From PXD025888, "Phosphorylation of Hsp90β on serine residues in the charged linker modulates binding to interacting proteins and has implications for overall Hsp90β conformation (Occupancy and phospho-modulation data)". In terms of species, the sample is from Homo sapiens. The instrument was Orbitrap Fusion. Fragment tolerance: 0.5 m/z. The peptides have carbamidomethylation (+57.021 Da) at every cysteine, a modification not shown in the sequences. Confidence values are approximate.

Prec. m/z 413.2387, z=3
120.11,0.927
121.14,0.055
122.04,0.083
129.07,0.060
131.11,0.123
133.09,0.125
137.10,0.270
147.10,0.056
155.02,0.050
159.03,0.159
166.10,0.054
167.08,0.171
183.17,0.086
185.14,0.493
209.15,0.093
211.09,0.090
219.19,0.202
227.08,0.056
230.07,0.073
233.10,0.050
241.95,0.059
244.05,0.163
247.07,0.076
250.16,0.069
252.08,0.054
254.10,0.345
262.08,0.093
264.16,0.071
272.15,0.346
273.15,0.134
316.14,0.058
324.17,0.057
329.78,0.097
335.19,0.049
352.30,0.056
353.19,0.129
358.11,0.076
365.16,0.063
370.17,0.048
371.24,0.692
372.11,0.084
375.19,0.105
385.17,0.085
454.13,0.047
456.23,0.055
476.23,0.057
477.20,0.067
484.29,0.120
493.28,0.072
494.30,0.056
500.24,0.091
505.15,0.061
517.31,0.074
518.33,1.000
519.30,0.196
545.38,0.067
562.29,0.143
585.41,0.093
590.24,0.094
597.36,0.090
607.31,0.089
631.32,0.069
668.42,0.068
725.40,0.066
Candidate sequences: {"LK[+8.0142]DQNIFVSR[+10.0083]": 0.99}
Error: -0.2 ppm
Bond coverage: 8 of 9
Source protein: RNA-binding protein 28 (RBM28, Q9NW13)
Location: 477-486
Organism: Homo sapiens
Neutral mass: 1236.694 Da
Residues the ladder does not order: L1-K2
Identified fragments:
120.11,0.927 imm. F
121.14,0.055 none
122.04,0.083 none
129.07,0.060 none
131.11,0.123 none
133.09,0.125 none
137.10,0.270 none
147.10,0.056 none
155.02,0.050 none
159.03,0.159 none
166.10,0.054 none
167.08,0.171 y1-18
183.17,0.086 b3^2
185.14,0.493 y1
209.15,0.093 none
211.09,0.090 none
219.19,0.202 none
227.08,0.056 none
230.07,0.073 none
233.10,0.050 none
241.95,0.059 none
244.05,0.163 none
247.07,0.076 none
250.16,0.069 b2
252.08,0.054 none
254.10,0.345 none
262.08,0.093 none
264.16,0.071 none
272.15,0.346 y2
273.15,0.134 none
316.14,0.058 none
324.17,0.057 none
329.78,0.097 none
335.19,0.049 none
352.30,0.056 none
353.19,0.129 y3-18
358.11,0.076 none
365.16,0.063 b3
370.17,0.048 none
371.24,0.692 y3
372.11,0.084 y3 iso1
375.19,0.105 none
385.17,0.085 none
454.13,0.047 none
456.23,0.055 none
476.23,0.057 b4-17
477.20,0.067 none
484.29,0.120 none
493.28,0.072 b4
494.30,0.056 none
500.24,0.091 y4-18
505.15,0.061 none
517.31,0.074 none
518.33,1.000 y4
519.30,0.196 y4 iso1
545.38,0.067 none
562.29,0.143 none
585.41,0.093 none
590.24,0.094 none
597.36,0.090 none
607.31,0.089 b5
631.32,0.069 y5
668.42,0.068 none
725.40,0.066 none